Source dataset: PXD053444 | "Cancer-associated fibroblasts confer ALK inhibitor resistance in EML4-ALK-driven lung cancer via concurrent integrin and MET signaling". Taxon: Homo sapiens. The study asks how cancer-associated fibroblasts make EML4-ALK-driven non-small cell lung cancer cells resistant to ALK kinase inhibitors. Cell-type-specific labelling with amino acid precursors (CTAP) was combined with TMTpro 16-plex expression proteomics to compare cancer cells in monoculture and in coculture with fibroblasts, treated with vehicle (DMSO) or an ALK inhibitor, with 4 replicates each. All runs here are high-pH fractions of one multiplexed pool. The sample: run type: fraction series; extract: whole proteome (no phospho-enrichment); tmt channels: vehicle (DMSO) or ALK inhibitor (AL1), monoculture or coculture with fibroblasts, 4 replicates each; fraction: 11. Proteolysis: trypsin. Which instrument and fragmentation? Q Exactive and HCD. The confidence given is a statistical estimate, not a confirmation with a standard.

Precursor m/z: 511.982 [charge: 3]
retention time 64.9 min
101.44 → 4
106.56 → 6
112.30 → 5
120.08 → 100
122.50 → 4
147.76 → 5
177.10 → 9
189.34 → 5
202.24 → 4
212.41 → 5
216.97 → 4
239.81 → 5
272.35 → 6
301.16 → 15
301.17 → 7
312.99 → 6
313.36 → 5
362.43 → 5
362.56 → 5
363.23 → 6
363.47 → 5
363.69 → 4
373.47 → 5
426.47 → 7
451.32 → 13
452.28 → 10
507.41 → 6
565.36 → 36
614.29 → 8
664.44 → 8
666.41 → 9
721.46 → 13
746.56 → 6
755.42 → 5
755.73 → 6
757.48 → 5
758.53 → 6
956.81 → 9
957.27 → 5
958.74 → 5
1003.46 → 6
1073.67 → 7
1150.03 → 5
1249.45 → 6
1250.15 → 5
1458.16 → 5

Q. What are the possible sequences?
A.
1. (tmtpro)-FLVGFTNK(tmtpro)	near certain

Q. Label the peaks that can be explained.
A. 120.08 (immonium F) | 451.32 (y1) | 452.28 (b1) | 565.36 (b2) | 664.44 (b3) | 666.41 (y3) | 721.46 (b4)

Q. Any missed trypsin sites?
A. No site was missed.

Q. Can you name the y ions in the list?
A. y1 and y3.

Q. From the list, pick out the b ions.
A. b1, b2, b3 and b4.